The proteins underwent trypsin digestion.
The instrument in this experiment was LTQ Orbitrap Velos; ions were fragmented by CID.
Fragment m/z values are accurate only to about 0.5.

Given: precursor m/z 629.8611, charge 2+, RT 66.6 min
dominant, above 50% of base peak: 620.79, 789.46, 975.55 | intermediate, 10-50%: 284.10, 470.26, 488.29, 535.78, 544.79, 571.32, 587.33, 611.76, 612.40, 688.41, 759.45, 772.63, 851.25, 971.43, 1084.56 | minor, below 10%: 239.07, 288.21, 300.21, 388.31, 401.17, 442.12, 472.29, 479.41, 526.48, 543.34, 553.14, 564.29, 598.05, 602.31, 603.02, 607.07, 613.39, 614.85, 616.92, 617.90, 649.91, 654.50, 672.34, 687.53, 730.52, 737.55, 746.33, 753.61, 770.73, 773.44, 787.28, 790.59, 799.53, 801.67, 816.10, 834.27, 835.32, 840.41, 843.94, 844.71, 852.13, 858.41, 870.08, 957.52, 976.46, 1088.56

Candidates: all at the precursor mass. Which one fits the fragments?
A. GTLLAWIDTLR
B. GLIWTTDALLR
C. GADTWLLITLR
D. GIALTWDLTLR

Option B.

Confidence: very high, 99%
Fragment assignments: 975.55 -> y8+, 620.79 -> precursor-H2O++, 789.46 -> y7+, 544.79 -> y9++, 688.41 -> y6+, 535.78 -> y9-H2O++, 470.26 -> b4+, 571.32 -> b5+, 587.33 -> y5+, 488.29 -> y8++, 284.10 -> b3+, 1084.56 -> b10+, 971.43 -> b9+, 401.17 -> y3+, 472.29 -> y4+, 957.52 -> y8-H2O+, 976.46 -> y8+ M+1, 787.28 -> b7+, 288.21 -> y2+, 858.41 -> b8+, 672.34 -> b6+, 790.59 -> y7+ M+1, 1088.56 -> y9+, 543.34 -> a5+, 840.41 -> b8-H2O+